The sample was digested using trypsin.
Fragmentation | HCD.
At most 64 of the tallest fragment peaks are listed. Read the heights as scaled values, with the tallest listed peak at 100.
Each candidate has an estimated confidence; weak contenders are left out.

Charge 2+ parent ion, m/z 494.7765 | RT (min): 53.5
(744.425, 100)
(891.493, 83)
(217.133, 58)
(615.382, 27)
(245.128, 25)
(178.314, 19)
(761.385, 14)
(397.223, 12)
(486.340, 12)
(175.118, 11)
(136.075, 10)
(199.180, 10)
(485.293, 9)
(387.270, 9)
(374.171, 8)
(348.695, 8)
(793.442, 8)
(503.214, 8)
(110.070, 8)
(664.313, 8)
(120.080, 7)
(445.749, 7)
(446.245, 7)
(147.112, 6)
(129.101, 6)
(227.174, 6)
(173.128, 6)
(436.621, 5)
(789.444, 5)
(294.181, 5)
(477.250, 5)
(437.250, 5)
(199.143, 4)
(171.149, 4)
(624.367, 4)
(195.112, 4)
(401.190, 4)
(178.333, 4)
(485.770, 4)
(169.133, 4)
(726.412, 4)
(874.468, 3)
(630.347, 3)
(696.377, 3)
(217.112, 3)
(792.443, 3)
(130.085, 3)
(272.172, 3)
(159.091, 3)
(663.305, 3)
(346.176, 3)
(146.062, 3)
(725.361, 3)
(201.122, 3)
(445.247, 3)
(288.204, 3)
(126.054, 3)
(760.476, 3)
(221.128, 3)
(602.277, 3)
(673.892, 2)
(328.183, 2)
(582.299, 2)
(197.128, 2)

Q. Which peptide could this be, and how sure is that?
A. PFEEVVLR (confidence 99%)

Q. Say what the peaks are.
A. y1 175.118, y2 288.204, y3 387.270, y4 486.340, y5 615.382, y6 744.425, y7 891.493, y7(2+) 446.245, b2 245.128, b3 374.171, b4 503.214, b5 602.277, y6-H2O 726.412, y7-NH3 874.468, a2 217.133, a3 346.176, precursor-H2O(2+) 485.770, internal-VV-CO 171.149, internal-VV 199.143, F immonium 120.080

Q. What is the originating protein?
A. BY PROTMAP: gi|472586959|gb|EMS24458.1| vacuolar protein sorting protein DigA [Rhodosporidium toruloides NP11] gi|647394857|emb|CDR36091.1| RHTO0S01e14070g1_1 [Rhodosporidium toruloides] (FGENESH: predicted gene_9.141, A0A0K3CGV2, Rhodotorula toruloides), residues 540 to 547 (other genes whose proteins hold it: 2).

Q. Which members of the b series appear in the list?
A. b2, b3, b4 and b5.

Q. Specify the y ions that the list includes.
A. y1, y2, y3, y4, y5, y6 and y7.